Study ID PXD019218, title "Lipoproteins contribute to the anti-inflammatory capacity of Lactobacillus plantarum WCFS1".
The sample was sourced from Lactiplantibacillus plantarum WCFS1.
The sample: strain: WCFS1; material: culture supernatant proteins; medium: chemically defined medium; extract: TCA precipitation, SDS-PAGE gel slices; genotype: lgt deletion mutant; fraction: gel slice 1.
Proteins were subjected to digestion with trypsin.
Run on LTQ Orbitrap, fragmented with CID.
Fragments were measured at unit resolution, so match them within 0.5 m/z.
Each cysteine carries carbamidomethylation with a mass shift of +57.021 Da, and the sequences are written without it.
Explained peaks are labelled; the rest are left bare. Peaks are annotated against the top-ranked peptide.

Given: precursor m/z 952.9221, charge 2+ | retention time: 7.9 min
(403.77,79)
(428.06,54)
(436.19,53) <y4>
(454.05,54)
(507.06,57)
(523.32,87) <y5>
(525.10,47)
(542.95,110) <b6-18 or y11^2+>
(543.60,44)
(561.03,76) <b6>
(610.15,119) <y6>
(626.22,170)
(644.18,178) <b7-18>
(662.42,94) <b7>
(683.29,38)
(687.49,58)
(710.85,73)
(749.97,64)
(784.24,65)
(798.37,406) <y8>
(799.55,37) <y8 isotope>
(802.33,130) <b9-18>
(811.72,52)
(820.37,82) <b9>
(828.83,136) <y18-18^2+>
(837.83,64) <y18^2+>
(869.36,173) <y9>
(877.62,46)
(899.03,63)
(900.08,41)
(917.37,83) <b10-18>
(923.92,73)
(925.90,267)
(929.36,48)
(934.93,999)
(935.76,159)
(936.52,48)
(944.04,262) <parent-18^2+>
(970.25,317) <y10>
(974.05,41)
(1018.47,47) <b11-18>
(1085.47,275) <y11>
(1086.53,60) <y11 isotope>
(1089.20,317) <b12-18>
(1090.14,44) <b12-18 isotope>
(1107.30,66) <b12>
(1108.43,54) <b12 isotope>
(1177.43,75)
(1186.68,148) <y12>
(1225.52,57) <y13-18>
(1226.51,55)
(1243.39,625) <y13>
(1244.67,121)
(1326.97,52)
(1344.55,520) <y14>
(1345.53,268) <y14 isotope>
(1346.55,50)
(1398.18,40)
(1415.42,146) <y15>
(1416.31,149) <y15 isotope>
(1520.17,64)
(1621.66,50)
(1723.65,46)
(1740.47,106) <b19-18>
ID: DDGTTATGTDTASTSSSTTK, probability 0.99
Modifications: none; Precursor error: +8.7 ppm; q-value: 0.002; Organism: Lactiplantibacillus plantarum; Termini: one end was not made by the enzyme; Order not shown by the fragments: G3-T5, S13-T14, S17-K20